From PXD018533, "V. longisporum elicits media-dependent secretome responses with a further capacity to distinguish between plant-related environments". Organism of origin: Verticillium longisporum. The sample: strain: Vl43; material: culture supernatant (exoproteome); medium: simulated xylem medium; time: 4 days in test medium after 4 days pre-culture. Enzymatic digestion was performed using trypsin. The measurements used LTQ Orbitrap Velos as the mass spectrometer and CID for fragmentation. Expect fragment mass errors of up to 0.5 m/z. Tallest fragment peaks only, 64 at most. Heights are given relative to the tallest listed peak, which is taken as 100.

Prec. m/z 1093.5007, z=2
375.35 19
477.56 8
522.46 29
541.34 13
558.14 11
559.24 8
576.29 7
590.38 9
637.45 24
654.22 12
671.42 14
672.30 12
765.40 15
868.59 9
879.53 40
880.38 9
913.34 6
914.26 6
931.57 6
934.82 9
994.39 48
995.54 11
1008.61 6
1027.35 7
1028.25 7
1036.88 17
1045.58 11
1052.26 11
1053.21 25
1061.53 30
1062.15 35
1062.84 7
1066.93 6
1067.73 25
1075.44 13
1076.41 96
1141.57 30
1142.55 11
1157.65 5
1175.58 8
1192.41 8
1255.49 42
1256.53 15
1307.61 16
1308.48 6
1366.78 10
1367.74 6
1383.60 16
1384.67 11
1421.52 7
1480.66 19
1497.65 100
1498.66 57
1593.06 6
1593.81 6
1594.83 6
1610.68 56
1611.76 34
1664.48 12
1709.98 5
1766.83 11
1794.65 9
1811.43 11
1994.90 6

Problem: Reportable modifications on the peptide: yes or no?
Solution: Yep: oxidation on M3.

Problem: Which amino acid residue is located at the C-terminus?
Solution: Arginine (R)

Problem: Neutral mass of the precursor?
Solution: 2184.987 Da. Working: subtract the proton mass 1.00728 from the m/z, then multiply by 2.

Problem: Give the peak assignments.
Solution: 375.35 y3; 522.46 y4; 637.45 y5; 765.40 y6; 879.53 y7; 994.39 y8; 1141.57 y9; 1255.49 y10; 1383.60 y11; 1497.65 y12; 1610.68 y13; 1709.98 y14; 1766.83 y15; 934.82 y16++; 1036.88 y18++; 576.29 b6; 931.57 b9; 1045.58 b10; 1192.41 b11; 1307.61 b12; 1421.52 b13; 1664.48 b15; 1480.66 y12-NH3; 1593.81 y13-NH3; 558.14 b6-H2O; 671.42 b7-H2O; 913.34 b9-H2O; 914.26 b9-NH3; 1175.58 b11-NH3; 1794.65 b16-NH3; 1994.90 b18-NH3; 880.38 y7 13C; 995.54 y8 13C; 1142.55 y9 13C; 1256.53 y10 13C; 1308.48 b12 13C; 1384.67 y11 13C; 1498.66 y12 13C; 1594.83 y13-NH3 13C; 1611.76 y13 13C

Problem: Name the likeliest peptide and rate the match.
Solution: NGM[+15.9949]TGVINQNFDNQDFSLR
Certainty: 0.99

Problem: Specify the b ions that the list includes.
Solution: b6, b9, b10, b11, b12, b13 and b15.

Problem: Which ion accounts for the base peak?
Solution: m/z 1497.65: y12, the last 12 residues (NQNFDNQDFSLR), charge 1+.

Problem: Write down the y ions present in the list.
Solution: y3, y4, y5, y6, y7, y8, y9, y10, y11, y12, y13, y14, y15, y16 and y18.